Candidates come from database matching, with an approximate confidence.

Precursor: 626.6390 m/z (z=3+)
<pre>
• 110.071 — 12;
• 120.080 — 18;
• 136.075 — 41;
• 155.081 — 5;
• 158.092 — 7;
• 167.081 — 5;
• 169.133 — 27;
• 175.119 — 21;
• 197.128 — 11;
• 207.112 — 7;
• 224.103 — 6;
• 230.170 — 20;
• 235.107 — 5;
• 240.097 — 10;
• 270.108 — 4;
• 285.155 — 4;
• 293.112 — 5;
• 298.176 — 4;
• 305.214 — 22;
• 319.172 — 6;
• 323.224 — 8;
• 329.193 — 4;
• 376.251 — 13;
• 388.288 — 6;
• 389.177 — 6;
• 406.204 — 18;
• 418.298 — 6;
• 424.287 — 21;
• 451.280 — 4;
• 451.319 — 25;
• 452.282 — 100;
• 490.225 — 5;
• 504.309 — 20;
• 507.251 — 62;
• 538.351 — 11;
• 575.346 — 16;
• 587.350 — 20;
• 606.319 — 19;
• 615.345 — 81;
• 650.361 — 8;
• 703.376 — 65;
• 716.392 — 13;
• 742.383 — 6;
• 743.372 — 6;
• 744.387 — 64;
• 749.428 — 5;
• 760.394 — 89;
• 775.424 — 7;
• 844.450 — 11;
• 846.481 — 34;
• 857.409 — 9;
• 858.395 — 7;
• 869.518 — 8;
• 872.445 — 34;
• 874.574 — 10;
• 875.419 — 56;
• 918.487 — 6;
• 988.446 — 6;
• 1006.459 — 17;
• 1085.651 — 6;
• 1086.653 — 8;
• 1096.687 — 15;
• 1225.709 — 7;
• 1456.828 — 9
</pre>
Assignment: [TMTpro]-FYEQMN[Deamidated]GPVTSGSR (99%)
Elemental formula: C75[13C]7H125N19[15N]2O27S
Calculated mass: 1876.8950 Da
Matched intensity: 74%
Cleavages seen: 12 of 13
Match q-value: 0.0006
Protein's organism: Mus musculus
Marked peaks: 175.119 y(1)+ | 319.172 y(3)+ | 406.204 y(4)+ | 507.251 y(5)+ | 606.319 y(6)+ | 703.376 y(7)+ | 760.394 y(8)+ | 875.419 y(9)+ | 1006.459 y(10)+ | 452.282 b(1)+ | 615.345 b(2)+ | 744.387 b(3)+ | 872.445 b(4)+ | 158.092 y(1)-NH3+ | 389.177 y(4)-NH3+ | 490.225 y(5)-NH3+ | 742.383 y(8)-H2O+ | 743.372 y(8)-NH3+ | 857.409 y(9)-H2O+ | 858.395 y(9)-NH3+ | 988.446 y(10)-H2O+ | 424.287 a(1)+ | 587.350 a(2)+ | 716.392 a(3)+ | 844.450 a(4)+ | 155.081 int(GP) | 169.133 int(PV-CO) | 197.128 int(PV) | 270.108 int(N[Deamidated]GP) | 293.112 int(YE) | 298.176 int(PVT) | 120.080 imm F | 136.075 imm Y | 305.214 tag ion

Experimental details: This one is from Mus musculus. Conditions of this sample: material: chondrocytes; extract: total protein (unenriched); fraction: 12. Digestion enzyme: trypsin. Recorded on Orbitrap Fusion Lumos.